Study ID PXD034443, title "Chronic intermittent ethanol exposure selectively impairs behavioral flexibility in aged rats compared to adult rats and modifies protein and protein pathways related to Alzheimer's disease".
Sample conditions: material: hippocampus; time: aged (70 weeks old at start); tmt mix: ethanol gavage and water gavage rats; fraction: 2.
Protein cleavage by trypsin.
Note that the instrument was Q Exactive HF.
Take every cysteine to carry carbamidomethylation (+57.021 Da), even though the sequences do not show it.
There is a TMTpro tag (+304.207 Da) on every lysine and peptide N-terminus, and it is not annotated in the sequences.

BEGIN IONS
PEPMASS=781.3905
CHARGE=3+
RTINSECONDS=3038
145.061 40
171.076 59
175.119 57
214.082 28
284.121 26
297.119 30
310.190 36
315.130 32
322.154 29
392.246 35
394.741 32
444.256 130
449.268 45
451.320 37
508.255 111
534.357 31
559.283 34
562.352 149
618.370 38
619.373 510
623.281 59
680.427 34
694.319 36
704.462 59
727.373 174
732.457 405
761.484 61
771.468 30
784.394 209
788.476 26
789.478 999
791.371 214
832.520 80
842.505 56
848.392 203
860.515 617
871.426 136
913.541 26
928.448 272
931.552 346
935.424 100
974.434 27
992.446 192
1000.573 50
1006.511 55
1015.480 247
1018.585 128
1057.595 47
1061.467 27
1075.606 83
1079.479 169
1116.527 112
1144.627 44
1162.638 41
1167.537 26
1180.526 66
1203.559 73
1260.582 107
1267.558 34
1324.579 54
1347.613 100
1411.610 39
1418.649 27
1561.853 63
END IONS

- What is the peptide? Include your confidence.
  SGLGLGAASGSTSGSGPADSVM[Oxidation]R - 0.99

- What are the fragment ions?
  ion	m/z
internal-SG	145.061
y1	175.119
y2	322.154
b1	392.246
y4-CH4SO	444.256
b2	449.268
y4	508.255
a3	534.357
y5-CH4SO	559.283
b3	562.352
b4	619.373
y5	623.281
y6	694.319
a5	704.462
y7-CH4SO	727.373
b5	732.457
a6	761.484
b6-H2O	771.468
y8-CH4SO	784.394
b6	789.478
y7	791.371
a7	832.520
b7-H2O	842.505
y8	848.392
b7	860.515
y9-CH4SO	871.426
b8-H2O	913.541
y10-CH4SO	928.448
b8	931.552
y9	935.424
y10-H2O	974.434
y10	992.446
b9-H2O	1000.573
y11-CH4SO	1015.480
b9	1018.585
b10-H2O	1057.595
y11-H2O	1061.467
b10	1075.606
y11	1079.479
y12-CH4SO	1116.527
b11-H2O	1144.627
b11	1162.638
y12	1180.526
y13-CH4SO	1203.559
y14-CH4SO	1260.582
y13	1267.558
y14	1324.579
y15-CH4SO	1347.613
y15	1411.610
y16-CH4SO	1418.649